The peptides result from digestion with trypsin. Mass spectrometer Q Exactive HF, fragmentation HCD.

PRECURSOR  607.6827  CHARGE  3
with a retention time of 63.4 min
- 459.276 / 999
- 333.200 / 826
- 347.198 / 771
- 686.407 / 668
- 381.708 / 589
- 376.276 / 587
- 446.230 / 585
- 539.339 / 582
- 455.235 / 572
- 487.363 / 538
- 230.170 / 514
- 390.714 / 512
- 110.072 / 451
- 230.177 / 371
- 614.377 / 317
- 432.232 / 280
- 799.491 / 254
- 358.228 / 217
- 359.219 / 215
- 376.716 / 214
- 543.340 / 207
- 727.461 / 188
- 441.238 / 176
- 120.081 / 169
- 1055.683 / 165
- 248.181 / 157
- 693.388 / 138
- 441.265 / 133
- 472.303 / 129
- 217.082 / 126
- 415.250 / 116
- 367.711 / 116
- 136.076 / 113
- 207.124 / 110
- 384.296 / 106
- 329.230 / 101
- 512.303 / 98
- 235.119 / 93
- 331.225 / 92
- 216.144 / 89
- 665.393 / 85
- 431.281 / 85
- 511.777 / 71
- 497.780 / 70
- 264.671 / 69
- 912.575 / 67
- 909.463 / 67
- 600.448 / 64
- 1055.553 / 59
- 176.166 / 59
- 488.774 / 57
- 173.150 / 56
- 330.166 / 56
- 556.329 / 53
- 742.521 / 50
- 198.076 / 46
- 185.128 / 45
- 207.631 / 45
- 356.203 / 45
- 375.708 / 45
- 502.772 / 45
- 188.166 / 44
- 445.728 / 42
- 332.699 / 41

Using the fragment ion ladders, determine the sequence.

The precursor sits at m/z 607.6827 with charge 3+, so the neutral mass is 1820.026 Da.

y series, read from the C-terminus, beginning at water plus a proton (19.018):
y1 376.276: +357.258 = K(+229.16)
y2 539.339: +163.063 = Y
y3 686.407: +147.068 = F
y4 799.491: +113.084 = L/I
y5 912.575: +113.084 = L/I
From: last y ion; to: whole peptide (MH+); difference: 908.46 = an unread stretch

b ions, from the N-terminus, starting at a proton (1.007):
b1 358.228: +357.221 = Q with the terminal +229.16
b2 459.276: +101.048 = T
b3 556.329: +97.053 = P
b4 693.388: +137.059 = H
b6 909.463: +216.075 = a gap (could be D + T, or E + S, in either order)

So far the sequence reads [TMT6plex]-QTPH<gap 216.075>LLFYK[TMT6plex], with masses in place of the unread parts. Each L may be isoleucine.

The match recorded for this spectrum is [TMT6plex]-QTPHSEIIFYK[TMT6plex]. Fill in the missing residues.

- SE: calculated 216.075, observed 216.075
Total: 1820.024 Da calculated, 1820.026 Da from the precursor.

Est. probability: 0.99
Fragment annotation:
* 459.276 = b(2)
* 347.198 = b(4)++
* 686.407 = y(3)
* 381.708 = b(5)-H2O++
* 376.276 = y(1)
* 446.230 = b(6)-H2O++
* 539.339 = y(2)
* 455.235 = b(6)++
* 230.170 = cleaved tag
* 390.714 = b(5)++
* 110.072 = immonium H
* 799.491 = y(4)
* 358.228 = b(1)
* 120.081 = immonium F
* 693.388 = b(4)
* 441.265 = b(2)-H2O
* 217.082 = SE internal
* 136.076 = immonium Y
* 207.124 = PH-CO internal
* 512.303 = y(6)-H2O++
* 235.119 = PH internal
* 665.393 = a(4)
* 431.281 = a(2)
* 511.777 = b(7)++
* 912.575 = y(5)
* 909.463 = b(6)
* 330.166 = SEI internal
* 556.329 = b(3)
* 502.772 = b(7)-H2O++